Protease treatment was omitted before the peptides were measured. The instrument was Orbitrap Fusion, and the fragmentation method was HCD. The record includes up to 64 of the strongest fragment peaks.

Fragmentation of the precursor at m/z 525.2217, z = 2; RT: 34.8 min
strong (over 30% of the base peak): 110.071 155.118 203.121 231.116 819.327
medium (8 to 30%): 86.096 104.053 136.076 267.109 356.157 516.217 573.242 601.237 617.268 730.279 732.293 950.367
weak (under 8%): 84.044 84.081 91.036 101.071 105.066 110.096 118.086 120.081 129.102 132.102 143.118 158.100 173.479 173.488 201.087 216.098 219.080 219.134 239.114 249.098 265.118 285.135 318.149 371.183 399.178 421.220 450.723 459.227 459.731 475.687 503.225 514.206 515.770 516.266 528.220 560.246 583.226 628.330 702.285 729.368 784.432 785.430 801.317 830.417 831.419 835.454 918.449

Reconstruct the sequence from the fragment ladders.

With a charge of 2+, the precursor at m/z 525.2217 amounts to 1048.429 Da as a neutral molecule.

We read the y series from the C-terminus, starting from water plus a proton (19.018):
y? 356.157: +337.139 = a gap, left open
y? 503.225: +147.068 = F
y? 560.246: +57.021 = G
y? 617.268: +57.022 = G
y? 732.293: +115.025 = D
y? 819.327: +87.034 = S
y? 950.367: +131.040 = M
End of the y ladder to MH+: 99.07 = V

Series: b; read from: N-terminus; start: a proton (1.007):
b2 231.116: +230.109 = possibly E + T, or M + V (order not shown)
b3 318.149: +87.033 = S

Putting the steps together: VMSDGGF{337.139}. This is not a full sequence.

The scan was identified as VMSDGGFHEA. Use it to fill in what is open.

337.139: HEA, 337.139 by calculation
Total: 1048.428 Da calculated, 1048.429 Da from the precursor.

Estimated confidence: very strong
Peak annotations: y8+ = 819.327; a2+ = 203.121; immonium H = 110.071; b2+ = 231.116; precursor-H2O++ = 516.217; y3+ = 356.157; immonium M = 104.053; y9+ = 950.367; y6+ = 617.268; y7+ = 732.293; int. HE = 267.109; y8-H2O+ = 801.317; y2-H2O+ = 201.087; immonium F = 120.081; y9++ = 475.687; y5+ = 560.246; int. FH = 285.135; b3+ = 318.149; int. HE-CO = 239.114; immonium E-H2O = 84.044; y4+ = 503.225; int. MS = 219.080; int. GGFH = 399.178; int. HE-H2O = 249.098